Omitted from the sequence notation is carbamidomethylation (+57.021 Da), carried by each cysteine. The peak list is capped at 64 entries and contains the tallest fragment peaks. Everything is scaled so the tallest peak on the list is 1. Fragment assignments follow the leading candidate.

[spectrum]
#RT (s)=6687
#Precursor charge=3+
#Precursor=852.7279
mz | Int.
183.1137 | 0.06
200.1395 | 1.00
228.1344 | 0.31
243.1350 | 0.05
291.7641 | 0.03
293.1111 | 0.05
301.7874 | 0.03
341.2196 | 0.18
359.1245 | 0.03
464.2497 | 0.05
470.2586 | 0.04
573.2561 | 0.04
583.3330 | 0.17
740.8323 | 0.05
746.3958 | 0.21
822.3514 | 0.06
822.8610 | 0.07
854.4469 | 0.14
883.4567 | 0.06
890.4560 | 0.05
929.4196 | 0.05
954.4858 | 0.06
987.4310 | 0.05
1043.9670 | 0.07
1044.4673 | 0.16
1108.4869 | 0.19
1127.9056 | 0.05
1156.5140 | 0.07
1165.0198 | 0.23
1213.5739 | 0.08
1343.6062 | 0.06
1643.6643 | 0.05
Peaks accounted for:
200.1395,a2
228.1344,b2
243.1350,LE internal
341.2196,b3
470.2586,b4
583.3330,y5
740.8323,y12 2+
746.3958,y6
822.3514,y13 2+
883.4567,y7
929.4196,y15 2+
954.4858,y8
987.4310,b16 2+
1043.9670,y17 2+
1044.4673,y17 2+ isotope
1108.4869,y18 2+
1156.5140,y19-NH3 2+
1165.0198,y19 2+
1213.5739,b10
1343.6062,y11
Peptide call: NILENDTIYHCNDAHYSALHR (near certain)
Formula: C109H162N34O36S
Theoretical neutral mass: 2555.1612 Da
Intensity explained: 83%

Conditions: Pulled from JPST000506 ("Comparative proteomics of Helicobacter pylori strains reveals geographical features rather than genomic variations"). Conditions of this sample: organism: Helicobacter pylori. Enzyme: trypsin.